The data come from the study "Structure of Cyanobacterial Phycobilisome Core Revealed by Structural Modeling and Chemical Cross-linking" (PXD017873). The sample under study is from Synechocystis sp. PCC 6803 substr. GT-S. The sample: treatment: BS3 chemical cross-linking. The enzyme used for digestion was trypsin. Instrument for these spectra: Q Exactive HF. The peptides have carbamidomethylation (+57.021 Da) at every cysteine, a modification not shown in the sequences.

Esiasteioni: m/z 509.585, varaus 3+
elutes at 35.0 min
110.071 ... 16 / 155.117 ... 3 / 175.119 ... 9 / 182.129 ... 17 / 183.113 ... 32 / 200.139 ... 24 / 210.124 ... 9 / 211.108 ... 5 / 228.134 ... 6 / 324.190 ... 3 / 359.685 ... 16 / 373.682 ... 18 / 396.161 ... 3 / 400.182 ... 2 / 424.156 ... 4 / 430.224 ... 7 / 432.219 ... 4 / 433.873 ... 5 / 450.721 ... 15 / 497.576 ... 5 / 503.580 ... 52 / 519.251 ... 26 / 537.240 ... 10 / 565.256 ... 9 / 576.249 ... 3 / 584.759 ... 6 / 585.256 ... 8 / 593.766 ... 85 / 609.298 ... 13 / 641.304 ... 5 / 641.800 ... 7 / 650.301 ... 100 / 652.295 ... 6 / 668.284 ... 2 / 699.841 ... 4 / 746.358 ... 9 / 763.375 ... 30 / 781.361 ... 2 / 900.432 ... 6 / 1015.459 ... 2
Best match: QVLGNDHLMSQER
How sure: 99%
Alternatives: none in contention
Calculated mass: 1525.7307 Da
Share of listed intensity explained: 66%
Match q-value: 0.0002
Protein: Phycobilisome 32.1 kDa linker polypeptide, phycocyanin-associated, rod 2 (cpcC2, P73204)
Position in protein: 42-54
Marked peaks:
| m/z | ion |
|---|---|
| 175.119 | y(1) |
| 432.219 | y(3) |
| 519.251 | y(4) |
| 763.375 | y(6) |
| 900.432 | y(7) |
| 450.721 | y(7)²⁺ |
| 1015.459 | y(8) |
| 565.256 | y(9)²⁺ |
| 593.766 | y(10)²⁺ |
| 433.873 | y(11)³⁺ |
| 699.841 | y(12)²⁺ |
| 228.134 | b(2) |
| 584.759 | y(10)-H2O²⁺ |
| 585.256 | y(10)-NH3²⁺ |
| 641.304 | y(11)-H2O²⁺ |
| 641.800 | y(11)-NH3²⁺ |
| 210.124 | b(2)-H2O |
| 211.108 | b(2)-NH3 |
| 324.190 | b(3)-NH3 |
| 609.298 | b(6)-H2O |
| 746.358 | b(7)-H2O |
| 373.682 | b(7)-H2O²⁺ |
| 430.224 | b(8)-H2O²⁺ |
| 200.139 | a(2) |
| 503.580 | parent-H2O³⁺ |
| 400.182 | int(LGND) |
| 424.156 | int(GNDH) |
| 110.071 | imm H |